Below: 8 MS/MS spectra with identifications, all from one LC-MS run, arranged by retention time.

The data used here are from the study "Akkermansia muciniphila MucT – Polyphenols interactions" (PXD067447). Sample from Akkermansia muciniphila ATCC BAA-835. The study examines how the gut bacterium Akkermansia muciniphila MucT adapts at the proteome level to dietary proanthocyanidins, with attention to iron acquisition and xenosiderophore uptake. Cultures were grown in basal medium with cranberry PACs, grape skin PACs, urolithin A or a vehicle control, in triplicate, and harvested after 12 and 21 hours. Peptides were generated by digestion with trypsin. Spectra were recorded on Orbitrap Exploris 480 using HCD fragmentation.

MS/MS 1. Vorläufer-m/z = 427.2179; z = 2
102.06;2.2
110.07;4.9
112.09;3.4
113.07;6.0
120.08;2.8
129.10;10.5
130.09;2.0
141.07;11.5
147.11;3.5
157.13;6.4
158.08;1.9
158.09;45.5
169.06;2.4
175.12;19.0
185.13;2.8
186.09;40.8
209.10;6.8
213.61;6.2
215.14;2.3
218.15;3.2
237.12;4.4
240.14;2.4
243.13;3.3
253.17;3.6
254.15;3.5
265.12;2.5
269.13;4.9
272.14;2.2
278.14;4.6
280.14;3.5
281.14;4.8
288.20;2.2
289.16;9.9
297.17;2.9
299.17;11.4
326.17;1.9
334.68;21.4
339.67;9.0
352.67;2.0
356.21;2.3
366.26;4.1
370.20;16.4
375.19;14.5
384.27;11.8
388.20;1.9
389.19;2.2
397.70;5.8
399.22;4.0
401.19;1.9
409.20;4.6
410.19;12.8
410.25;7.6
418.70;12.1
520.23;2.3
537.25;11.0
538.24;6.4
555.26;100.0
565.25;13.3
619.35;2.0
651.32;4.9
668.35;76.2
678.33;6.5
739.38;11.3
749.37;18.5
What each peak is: 555.26 = y(4), 668.35 = y(5), 158.09 = a(2), 186.09 = b(2), 334.68 = y(5)++, 175.12 = y(1), 370.20 = y(6)++, 418.70 = prec-NH3++, 299.17 = b(3), 739.38 = y(6), 537.25 = y(4)-H2O, 289.16 = y(2), 157.13 = int(AI-CO), 538.24 = y(4)-NH3, 110.07 = Imm-H, 269.13 = y(4)-H2O++, 651.32 = y(5)-NH3, 409.20 = y(3)-NH3, 278.14 = y(4)++, 112.09 = Imm-R-NH3, 243.13 = int(IE), 185.13 = int(AI), 169.06 = b(2)-NH3, 215.14 = int(IE-CO), 272.14 = y(2)-NH3, 102.06 = Imm-E, 326.17 = y(5)-NH3++
Ranking:
  NAIEHNR (confidence 99%)
Molecular formula: C34H56N14O12
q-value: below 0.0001
Protein's organism: Akkermansia muciniphila
Measured neutral mass: 852.421 Da

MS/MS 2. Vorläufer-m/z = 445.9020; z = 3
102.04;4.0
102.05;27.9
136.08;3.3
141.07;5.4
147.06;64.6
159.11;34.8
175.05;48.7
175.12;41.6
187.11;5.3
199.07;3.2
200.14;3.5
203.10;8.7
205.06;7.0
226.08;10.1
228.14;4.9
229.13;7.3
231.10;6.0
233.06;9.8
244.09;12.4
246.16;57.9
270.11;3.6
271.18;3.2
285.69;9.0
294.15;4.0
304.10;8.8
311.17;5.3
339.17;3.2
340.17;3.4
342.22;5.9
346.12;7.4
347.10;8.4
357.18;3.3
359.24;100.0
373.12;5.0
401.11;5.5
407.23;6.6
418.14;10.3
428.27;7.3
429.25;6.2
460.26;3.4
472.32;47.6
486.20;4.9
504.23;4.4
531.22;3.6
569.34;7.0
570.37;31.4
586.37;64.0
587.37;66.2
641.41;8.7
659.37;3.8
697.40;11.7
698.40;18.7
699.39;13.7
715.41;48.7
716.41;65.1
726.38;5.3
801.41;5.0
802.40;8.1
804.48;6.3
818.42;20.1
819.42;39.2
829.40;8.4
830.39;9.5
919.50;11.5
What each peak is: 175.12 = y(1), 159.11 = a(2), 570.37 = y(5), 102.05 = Imm-E, 919.50 = y(8), 285.69 = y(5)++, 641.41 = y(6), 804.48 = y(7), 187.11 = b(2), 200.14 = y(3)-NH3++, 460.26 = y(8)++, 136.08 = Imm-Y
Ranking:
  SVTEDYAPGIKR (confidence 90%)
Molecular formula: C58H94N16O20
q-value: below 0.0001
Protein's organism: Akkermansia muciniphila
Measured neutral mass: 1334.684 Da
Likely also present: ACENIIAR (2+), giving 175.05 = b(2), 246.16 = y(2), 304.10 = b(3), 359.24 = y(3), 418.14 = b(4), 472.32 = y(4), 531.22 = b(5), 586.37 = y(5), 715.41 = y(6), 818.42 = y(7)

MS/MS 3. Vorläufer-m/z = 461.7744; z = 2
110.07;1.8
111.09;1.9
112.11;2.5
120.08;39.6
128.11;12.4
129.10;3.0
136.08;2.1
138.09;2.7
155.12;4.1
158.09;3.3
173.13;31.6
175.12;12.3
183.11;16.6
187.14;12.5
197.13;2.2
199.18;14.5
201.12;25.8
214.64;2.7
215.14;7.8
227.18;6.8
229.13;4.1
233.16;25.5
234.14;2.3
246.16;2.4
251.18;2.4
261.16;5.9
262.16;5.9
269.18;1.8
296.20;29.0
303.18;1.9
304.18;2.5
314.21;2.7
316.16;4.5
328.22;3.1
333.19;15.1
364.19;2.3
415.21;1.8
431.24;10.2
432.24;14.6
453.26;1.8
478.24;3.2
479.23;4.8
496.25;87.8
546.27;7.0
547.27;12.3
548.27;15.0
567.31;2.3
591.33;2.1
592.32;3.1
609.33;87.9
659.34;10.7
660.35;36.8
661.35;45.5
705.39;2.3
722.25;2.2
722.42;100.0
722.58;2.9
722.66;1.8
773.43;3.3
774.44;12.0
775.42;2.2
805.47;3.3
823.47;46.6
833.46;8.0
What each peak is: 722.42 = y(6), 609.33 = y(5), 496.25 = y(4), 823.47 = y(7), 173.13 = a(2), 296.20 = b(3)-H2O, 201.12 = b(2), 183.11 = b(2)-H2O, 333.19 = y(3), 199.18 = int(LL-CO), 187.14 = int(TL-CO), 175.12 = y(1), 215.14 = int(TL), 227.18 = int(LL), 479.23 = y(4)-NH3, 316.16 = y(3)-NH3, 229.13 = y(2)-NH3, 158.09 = y(1)-NH3, 478.24 = y(4)-H2O, 328.22 = int(TLL), 314.21 = b(3), 246.16 = y(2), 364.19 = int(LYS), 705.39 = y(6)-NH3, 197.13 = int(TL-H2O), 136.08 = Imm-Y, 591.33 = y(5)-H2O, 453.26 = prec-NH3++
Ranking:
  VTLLYSAR (confidence 99%)
Molecular formula: C42H71N11O12
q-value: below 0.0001
Protein's organism: Akkermansia muciniphila
Measured neutral mass: 921.534 Da

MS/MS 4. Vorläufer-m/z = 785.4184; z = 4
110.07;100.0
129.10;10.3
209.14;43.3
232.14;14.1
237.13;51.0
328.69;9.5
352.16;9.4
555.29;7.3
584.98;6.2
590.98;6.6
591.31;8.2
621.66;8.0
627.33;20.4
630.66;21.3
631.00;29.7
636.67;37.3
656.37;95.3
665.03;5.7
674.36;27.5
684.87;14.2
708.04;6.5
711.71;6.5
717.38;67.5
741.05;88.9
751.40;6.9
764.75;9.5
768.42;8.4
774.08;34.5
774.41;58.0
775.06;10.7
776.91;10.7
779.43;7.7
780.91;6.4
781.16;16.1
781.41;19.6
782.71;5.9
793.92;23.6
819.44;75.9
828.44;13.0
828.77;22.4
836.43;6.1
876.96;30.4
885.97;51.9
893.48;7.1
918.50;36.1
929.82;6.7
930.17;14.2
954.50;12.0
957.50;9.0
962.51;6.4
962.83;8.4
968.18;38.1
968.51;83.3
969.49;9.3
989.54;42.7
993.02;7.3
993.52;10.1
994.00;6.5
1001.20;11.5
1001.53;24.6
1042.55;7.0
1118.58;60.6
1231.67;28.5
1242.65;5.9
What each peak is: 110.07 = Imm-H, 656.37 = y(6), 741.05 = b(20)+++, 968.51 = y(26)+++ isotope, 819.44 = y(7), 717.38 = b(19)+++, 1118.58 = y(10), 774.41 = b(21)+++ isotope, 885.97 = b(16)++, 237.13 = b(2), 209.14 = a(2), 989.54 = y(9), 968.18 = y(26)+++, 636.67 = b(17)+++, 918.50 = y(8), 774.08 = b(21)+++, 876.96 = b(16)-H2O++, 1231.67 = y(11), 674.36 = b(18)+++, 1001.53 = y(27)+++ isotope, 793.92 = b(14)++, 781.41 = prec-NH3++++ isotope, 781.16 = prec-NH3++++, 684.87 = y(12)++, 232.14 = y(2), 828.44 = b(22)+++, 954.50 = b(17)++, 1001.20 = y(27)+++, 776.91 = y(14)++, 328.69 = y(6)++, 352.16 = b(3), 591.31 = b(16)+++ isotope, 590.98 = b(16)+++, 780.91 = prec-H2O++++
Ranking:
  HVDGKELHIRLSSNPSHLEAVYPVVEGR (confidence 90%)
Molecular formula: C138H220N42O42
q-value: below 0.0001
Protein's organism: Akkermansia muciniphila
Measured neutral mass: 3137.644 Da

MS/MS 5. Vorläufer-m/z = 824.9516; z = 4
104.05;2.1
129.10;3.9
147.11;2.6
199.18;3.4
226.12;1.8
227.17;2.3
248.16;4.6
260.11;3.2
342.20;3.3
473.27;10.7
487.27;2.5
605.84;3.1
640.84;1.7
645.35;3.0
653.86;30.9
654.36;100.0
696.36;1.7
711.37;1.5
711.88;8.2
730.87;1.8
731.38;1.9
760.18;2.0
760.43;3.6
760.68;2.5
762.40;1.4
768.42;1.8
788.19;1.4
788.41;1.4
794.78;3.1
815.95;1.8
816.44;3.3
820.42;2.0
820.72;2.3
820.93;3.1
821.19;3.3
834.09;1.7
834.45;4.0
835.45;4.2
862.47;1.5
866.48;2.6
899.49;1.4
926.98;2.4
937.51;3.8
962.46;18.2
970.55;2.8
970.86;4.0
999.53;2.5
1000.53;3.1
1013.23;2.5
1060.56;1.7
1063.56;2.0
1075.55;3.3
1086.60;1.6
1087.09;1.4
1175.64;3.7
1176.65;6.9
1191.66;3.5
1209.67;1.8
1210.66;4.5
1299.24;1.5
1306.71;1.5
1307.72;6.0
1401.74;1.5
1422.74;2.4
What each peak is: 473.27 = y(8)-H2O++, 248.16 = y(2), 129.10 = y(1)-H2O, 937.51 = y(25)+++, 760.43 = y(27)++++ isotope, 1191.66 = y(21)++, 260.11 = b(2), 794.78 = y(21)+++, 970.55 = y(26)+++, 147.11 = y(1), 866.48 = y(23)+++, 760.68 = y(27)++++ 2nd isotope, 1013.23 = y(27)+++, 487.27 = b(4), 104.05 = Imm-M, 760.18 = y(27)++++, 1060.56 = y(9)-H2O, 1086.60 = y(19)++, 762.40 = y(6)-NH3, 899.49 = y(24)+++
Ranking:
  MQKVNVNTPITITGRHVEVTDAIREFVTK (confidence 90%)
Molecular formula: C144H242N42O44S
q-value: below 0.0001
Protein's organism: Akkermansia muciniphila
Measured neutral mass: 3295.777 Da
Likely also present: LLDPPLHEFLPQTK (2+), giving 227.17 = b(2), 342.20 = b(3), 862.47 = y(7), 999.53 = y(8), 1175.64 = b(10), 1209.67 = y(10), 1306.71 = y(11)

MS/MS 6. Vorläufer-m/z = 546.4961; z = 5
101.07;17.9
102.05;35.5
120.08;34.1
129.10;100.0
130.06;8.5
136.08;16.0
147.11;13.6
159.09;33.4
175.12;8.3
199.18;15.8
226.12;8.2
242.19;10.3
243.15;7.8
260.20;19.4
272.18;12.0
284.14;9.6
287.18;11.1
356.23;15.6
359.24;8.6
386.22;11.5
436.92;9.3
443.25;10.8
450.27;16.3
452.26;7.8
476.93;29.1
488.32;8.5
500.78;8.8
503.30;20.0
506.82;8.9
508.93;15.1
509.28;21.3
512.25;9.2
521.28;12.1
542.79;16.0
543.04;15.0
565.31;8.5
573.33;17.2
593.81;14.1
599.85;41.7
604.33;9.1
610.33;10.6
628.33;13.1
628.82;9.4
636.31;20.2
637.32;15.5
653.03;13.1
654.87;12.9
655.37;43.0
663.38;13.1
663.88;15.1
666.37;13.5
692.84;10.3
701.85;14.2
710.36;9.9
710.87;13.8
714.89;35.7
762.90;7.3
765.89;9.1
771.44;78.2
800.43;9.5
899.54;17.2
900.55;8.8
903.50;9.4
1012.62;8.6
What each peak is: 129.10 = y(1)-H2O, 771.44 = y(6), 655.37 = y(10)-NH3++, 599.85 = y(9)++, 102.05 = Imm-E, 120.08 = Imm-F, 159.09 = Imm-W, 503.30 = b(4), 260.20 = y(2), 101.07 = Imm-Q, 899.54 = y(7), 450.27 = y(7)++, 356.23 = b(3), 663.88 = y(10)++, 701.85 = b(13)++, 593.81 = b(11)++, 147.11 = y(1), 628.33 = b(12)-H2O++, 654.87 = y(10)-H2O++, 386.22 = y(6)++, 443.25 = b(8)-H2O++, 242.19 = y(2)-H2O, 692.84 = b(13)-H2O++, 284.14 = int(PW), 800.43 = y(13)++, 628.82 = b(12)-NH3++, 903.50 = b(8), 512.25 = int(PWVE), 765.89 = b(14)++, 506.82 = y(8)++, 500.78 = b(9)++, 1012.62 = y(8), 565.31 = b(10)++, 226.12 = b(2)-NH3, 452.26 = b(8)++, 243.15 = b(2)
Ranking:
  KNLFANKSPEGSEQWLKPWVELK (confidence 99%)
Molecular formula: C127H194N32O35
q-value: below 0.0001
Protein's organism: Akkermansia muciniphila
Measured neutral mass: 2727.444 Da

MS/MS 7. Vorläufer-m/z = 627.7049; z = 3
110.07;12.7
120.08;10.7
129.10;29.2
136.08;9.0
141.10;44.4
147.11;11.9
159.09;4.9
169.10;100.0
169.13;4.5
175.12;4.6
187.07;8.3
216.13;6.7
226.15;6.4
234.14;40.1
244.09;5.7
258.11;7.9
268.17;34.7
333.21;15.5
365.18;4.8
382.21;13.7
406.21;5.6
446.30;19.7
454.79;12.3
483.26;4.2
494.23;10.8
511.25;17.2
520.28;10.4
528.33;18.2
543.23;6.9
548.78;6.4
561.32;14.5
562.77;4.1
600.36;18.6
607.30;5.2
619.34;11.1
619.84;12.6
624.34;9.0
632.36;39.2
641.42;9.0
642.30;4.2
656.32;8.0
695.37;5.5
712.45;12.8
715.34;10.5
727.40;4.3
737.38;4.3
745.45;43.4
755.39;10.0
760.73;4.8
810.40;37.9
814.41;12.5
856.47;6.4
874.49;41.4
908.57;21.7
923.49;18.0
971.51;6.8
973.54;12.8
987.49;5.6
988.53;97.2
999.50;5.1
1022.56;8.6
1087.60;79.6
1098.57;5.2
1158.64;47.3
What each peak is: 908.57 = y(9), 528.33 = y(5), 973.54 = b(9), 712.45 = y(7), 454.79 = y(9)++, 120.08 = Imm-F, 641.42 = y(6), 187.07 = b(2), 258.11 = b(3), 175.12 = y(1)
Ranking:
  DAAFLDKLVPVALGKAPR (confidence 90%)
Molecular formula: C87H145N23O23
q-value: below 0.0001
Protein's organism: Akkermansia muciniphila
Measured neutral mass: 1880.093 Da

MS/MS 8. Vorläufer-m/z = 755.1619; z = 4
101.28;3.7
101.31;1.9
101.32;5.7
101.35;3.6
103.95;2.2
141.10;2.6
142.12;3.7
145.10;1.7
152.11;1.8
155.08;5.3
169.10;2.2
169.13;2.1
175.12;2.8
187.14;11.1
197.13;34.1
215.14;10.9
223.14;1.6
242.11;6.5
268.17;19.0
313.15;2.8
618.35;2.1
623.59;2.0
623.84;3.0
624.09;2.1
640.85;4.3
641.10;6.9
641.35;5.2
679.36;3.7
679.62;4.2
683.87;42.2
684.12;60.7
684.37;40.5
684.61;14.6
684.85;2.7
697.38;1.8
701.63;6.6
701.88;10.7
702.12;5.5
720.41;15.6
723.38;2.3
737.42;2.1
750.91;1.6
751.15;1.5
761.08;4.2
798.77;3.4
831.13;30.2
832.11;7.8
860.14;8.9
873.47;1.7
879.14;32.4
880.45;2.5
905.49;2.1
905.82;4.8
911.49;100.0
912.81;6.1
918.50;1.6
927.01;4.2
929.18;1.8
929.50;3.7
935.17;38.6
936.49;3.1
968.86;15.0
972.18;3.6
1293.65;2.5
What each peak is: 911.49 = y(24)+++, 684.12 = y(24)++++ isotope, 683.87 = y(24)++++, 684.37 = y(24)++++ 2nd isotope, 935.17 = y(25)+++, 197.13 = b(2)-H2O, 879.14 = y(23)+++, 831.13 = y(21)+++, 268.17 = b(3)-H2O, 720.41 = y(11)++, 968.86 = y(26)+++, 684.61 = y(24)++++ 3rd isotope, 187.14 = a(2), 215.14 = b(2), 701.88 = y(25)++++ isotope, 860.14 = y(22)+++, 701.63 = y(25)++++, 242.11 = int(PGS), 702.12 = y(25)++++ 2nd isotope, 155.08 = int(PG), 927.01 = y(15)++, 761.08 = y(19)+++, 798.77 = y(20)+++, 175.12 = y(1), 313.15 = int(APGS), 141.10 = int(AP-CO), 723.38 = y(18)+++, 169.10 = int(AP), 618.35 = y(15)+++, 737.42 = b(8), 750.91 = prec-NH3++++, 918.50 = y(15)-NH3++, 751.15 = prec-NH3++++ isotope
Ranking:
  LTAPGSPLLEADRAADYILSRFFPQLR (confidence 90%)
Molecular formula: C138H217N37O39
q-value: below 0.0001
Protein's organism: Akkermansia muciniphila
Measured neutral mass: 3016.618 Da